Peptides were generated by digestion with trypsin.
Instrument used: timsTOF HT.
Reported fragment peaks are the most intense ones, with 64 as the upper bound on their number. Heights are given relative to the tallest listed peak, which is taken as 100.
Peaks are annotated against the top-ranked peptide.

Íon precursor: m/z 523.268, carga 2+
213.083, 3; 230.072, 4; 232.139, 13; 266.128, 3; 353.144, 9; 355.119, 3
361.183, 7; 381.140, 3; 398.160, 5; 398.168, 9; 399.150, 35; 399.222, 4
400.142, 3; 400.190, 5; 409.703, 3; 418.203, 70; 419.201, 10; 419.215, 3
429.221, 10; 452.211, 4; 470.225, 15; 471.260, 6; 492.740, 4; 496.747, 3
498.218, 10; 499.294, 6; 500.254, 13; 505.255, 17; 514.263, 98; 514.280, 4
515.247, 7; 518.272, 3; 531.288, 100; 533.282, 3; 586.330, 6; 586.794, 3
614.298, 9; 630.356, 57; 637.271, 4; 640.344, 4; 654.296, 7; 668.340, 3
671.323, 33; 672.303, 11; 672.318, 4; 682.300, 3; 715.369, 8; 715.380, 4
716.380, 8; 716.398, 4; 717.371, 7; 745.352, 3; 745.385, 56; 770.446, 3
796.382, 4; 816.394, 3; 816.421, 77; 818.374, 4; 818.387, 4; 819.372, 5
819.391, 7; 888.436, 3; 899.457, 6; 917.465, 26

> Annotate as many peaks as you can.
[(232.139, "y2"), (361.183, "y3"), (418.203, "y4"), (531.288, "y5"), (630.356, "y6"), (745.385, "y7"), (816.421, "y8"), (917.465, "y9"), (515.247, "b5"), (400.190, "y4-H2O"), (899.457, "y9-H2O"), (213.083, "b2-NH3"), (398.168, "b4-H2O"), (399.150, "b4-NH3"), (498.218, "b5-NH3"), (796.382, "b8-H2O"), (514.263, "prec-H2O++"), (399.222, "int. ADVL")]

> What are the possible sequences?
QTADVLGEGR (near certain)

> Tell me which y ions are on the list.
y2, y3, y4, y5, y6, y7, y8 and y9.

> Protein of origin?
Roadblock/LAMTOR2 domain-containing protein (NEF87_005051, A0ABY6I1V9), residues 61 to 70.

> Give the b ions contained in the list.
b5.